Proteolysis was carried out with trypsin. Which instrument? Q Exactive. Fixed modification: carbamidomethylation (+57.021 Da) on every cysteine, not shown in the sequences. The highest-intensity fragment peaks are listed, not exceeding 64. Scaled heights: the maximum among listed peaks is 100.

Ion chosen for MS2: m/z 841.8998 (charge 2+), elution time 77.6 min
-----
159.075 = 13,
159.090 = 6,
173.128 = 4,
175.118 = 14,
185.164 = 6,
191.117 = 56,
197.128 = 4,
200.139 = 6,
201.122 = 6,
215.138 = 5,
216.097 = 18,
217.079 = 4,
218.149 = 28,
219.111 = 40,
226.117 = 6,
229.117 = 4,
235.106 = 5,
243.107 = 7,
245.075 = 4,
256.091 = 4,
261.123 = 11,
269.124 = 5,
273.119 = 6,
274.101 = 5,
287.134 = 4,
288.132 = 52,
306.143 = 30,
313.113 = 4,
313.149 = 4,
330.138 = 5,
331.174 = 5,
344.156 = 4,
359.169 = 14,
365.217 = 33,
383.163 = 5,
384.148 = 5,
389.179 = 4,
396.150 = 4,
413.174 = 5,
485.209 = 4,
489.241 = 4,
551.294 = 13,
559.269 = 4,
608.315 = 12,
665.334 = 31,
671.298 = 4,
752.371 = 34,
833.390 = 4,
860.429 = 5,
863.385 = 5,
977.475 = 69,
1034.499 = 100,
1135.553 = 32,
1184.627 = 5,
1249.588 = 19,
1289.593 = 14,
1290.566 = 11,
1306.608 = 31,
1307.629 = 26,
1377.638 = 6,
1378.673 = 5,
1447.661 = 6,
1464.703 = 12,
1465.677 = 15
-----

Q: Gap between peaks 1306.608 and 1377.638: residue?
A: The residue mass of alanine (A) is 71.037, which matches the gap of 71.030.

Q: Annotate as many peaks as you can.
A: 218.15 = y2 +AK | 365.22 = y3 +F | 551.29 = y4 +W | 608.32 = y5 +G | 665.33 = y6 +G | 752.37 = y7 +S | 977.48 = y9 +PQ | 489.24 = y9²⁺ | 1034.50 = y10 +G | 1135.55 = y11 +T | 1249.59 = y12 +N | 1306.61 = y13 +G | 1377.64 = y14 +A | 219.11 = b2 +AF | 306.14 = b3 +S | 200.14 = y2-H2O | 201.12 = y2-NH3 | 559.27 = y11-H2O²⁺ | 1289.59 = y13-NH3 | 1447.66 = y15-NH3 | 288.13 = b3-H2O | 359.17 = b4-H2O | 191.12 = a2 | 833.39 = precursor-NH3²⁺ | 159.08 = SA internal | 216.10 = NT internal | 226.12 = PQ internal | 235.11 = FS internal | 243.11 = AGN internal | 273.12 = GNT internal | 313.15 = PQS internal | 330.14 = SAGN internal | 344.16 = AGNT internal | 159.09 = Imm-W

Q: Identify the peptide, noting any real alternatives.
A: AFSAGNTGPQSGGWFAK
Confidence: 0.99

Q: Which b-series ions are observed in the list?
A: b2 and b3.

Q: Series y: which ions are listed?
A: y2, y3, y4, y5, y6, y7, y9, y10, y11, y12, y13 and y14.